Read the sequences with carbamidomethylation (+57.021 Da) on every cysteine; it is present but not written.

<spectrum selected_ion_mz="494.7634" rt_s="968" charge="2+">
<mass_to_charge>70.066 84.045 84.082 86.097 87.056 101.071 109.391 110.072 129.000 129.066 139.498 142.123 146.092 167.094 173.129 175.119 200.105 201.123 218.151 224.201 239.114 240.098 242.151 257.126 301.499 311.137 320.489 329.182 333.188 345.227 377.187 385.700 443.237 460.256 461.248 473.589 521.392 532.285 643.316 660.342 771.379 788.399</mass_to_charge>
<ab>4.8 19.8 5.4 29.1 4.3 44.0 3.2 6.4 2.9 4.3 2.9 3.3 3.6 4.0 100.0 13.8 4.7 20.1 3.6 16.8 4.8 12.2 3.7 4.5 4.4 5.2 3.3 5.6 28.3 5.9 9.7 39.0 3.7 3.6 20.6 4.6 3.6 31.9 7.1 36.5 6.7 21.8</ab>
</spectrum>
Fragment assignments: imm(Q-NH3) 84.045, imm(L/I) 86.097, imm(Q) 101.071, a2 173.129, y1 175.119, b2 201.123, int. LQ 242.151, int. QQ 257.126, b3 329.182, y3 333.188, y7-H2O++ 385.700, y4-H2O 443.237, y4 461.248, y5 532.285, y6-NH3 643.316, y6 660.342, y7-NH3 771.379, y7 788.399
Best hit: SLQQAQGTR
Assignment confidence: 99%
Modifications: none | Precursor mass error: +2.5 ppm | Intensity explained: 77% | Bond coverage: 6 of 8 | Order taken from the database: S1-L2, G7-T8

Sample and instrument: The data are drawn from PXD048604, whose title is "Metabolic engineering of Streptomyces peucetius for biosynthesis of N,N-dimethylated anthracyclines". The sample is from Streptomyces peucetius subsp. caesius. The proteins underwent trypsin digestion. Instrument = Q Exactive HF; fragmentation = HCD.